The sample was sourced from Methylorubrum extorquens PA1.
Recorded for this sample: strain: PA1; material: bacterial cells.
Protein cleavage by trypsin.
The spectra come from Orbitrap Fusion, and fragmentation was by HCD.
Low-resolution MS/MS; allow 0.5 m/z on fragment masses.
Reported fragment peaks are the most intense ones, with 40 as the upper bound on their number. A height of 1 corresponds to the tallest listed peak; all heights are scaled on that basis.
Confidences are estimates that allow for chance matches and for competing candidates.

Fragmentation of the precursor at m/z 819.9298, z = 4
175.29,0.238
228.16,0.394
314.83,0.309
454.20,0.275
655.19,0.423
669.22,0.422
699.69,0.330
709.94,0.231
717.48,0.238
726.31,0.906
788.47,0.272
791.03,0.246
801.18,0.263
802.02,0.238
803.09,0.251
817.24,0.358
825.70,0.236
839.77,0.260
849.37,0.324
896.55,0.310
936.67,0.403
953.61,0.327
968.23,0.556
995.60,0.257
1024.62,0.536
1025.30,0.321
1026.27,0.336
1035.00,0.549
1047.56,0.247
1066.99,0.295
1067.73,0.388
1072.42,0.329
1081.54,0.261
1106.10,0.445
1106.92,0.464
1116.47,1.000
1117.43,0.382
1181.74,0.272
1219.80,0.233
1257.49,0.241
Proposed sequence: RVPMEILGGLDGDEPARQLIAEQEAEIAQK
Estimated confidence: 90%
Modifications: none; Calculated mass: 3275.6820 Da; Error: +2.5 ppm; Matched intensity: 47%; Cleavages seen: 11 of 29; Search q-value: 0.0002; Organism: Methylorubrum extorquens
Ion assignments: y10 1116.47, b6 726.31, b18^2 968.23, b19^2 1024.62, y20^2 1106.10, a2 228.16, y10 isotope 1117.43, y19^3 699.69, b9 953.61, y15^2 849.37, b8 896.55, b11 1181.74, y7 788.47, b20^2 1081.54, b7 839.77, y23^2 1219.80